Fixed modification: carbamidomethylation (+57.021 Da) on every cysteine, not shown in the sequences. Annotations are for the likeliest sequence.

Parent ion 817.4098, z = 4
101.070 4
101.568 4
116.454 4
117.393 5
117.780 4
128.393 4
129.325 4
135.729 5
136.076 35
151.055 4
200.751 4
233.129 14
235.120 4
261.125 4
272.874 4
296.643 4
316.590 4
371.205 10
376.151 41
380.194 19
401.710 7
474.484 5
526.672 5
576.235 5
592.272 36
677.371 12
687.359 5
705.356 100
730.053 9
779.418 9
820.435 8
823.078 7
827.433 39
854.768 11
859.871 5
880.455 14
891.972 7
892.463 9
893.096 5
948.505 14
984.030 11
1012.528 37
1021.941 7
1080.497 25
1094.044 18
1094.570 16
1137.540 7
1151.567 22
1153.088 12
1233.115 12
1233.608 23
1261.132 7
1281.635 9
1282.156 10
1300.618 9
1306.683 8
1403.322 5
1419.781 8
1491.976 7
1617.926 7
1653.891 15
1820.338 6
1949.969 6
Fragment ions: 371.205 y3 +HSK, 880.455 y7, 1306.683 y11, 1419.781 y12 +I, 1653.891 y14 +PH, 827.433 y14^2+, 891.972 y15^2+ +E, 948.505 y16^2+ +L, 984.030 y17^2+ +A, 1012.528 y18^2+ +G, 1094.044 y19^2+ +Y, 1151.567 y20^2+ +D, 1233.115 y21^2+ +Y, 1281.635 y22^2+ +P, 854.768 y22^3+, 892.463 y23^3+ +L, 380.194 b3 +[+42.0106]-HSL, 592.272 b5 +PD, 296.643 b5^2+, 705.356 b6 +L, 401.710 b7^2+ +P, 1080.497 b9 +YD, 1137.540 b20^2+, 1949.969 y17-NH3, 687.359 b6-H2O, 233.129 PY-CO internal, 235.120 PH internal, 261.125 PY internal, 376.151 PYD internal, 101.070 Q immonium, 136.076 Y immonium, 1233.608 y21^2+ M+1
Peptide candidates:
1. [+42.0106]-HSLPDLPYDYGALEPHINAQIMQLHHSK (0.99)
PTMs: acetylation on the N-terminus
Elemental formula: C147H220N40O43S
Calculated monoisotopic mass: 3265.5979 Da
Mass error: +3.7 ppm
Share of listed intensity explained: 74%
Backbone bonds with an ion: 16 of 27
Protein match: Superoxide dismutase [Mn], mitochondrial (SOD2, P04179)
Protein positions: 26-53
Taxon: Homo sapiens
Neutral mass: 3265.610 Da

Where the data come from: This one is from Homo sapiens. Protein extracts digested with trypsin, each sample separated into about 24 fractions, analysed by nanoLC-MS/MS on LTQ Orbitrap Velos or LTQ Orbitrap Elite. Protein cleavage by trypsin. Fragmentation was carried out by HCD.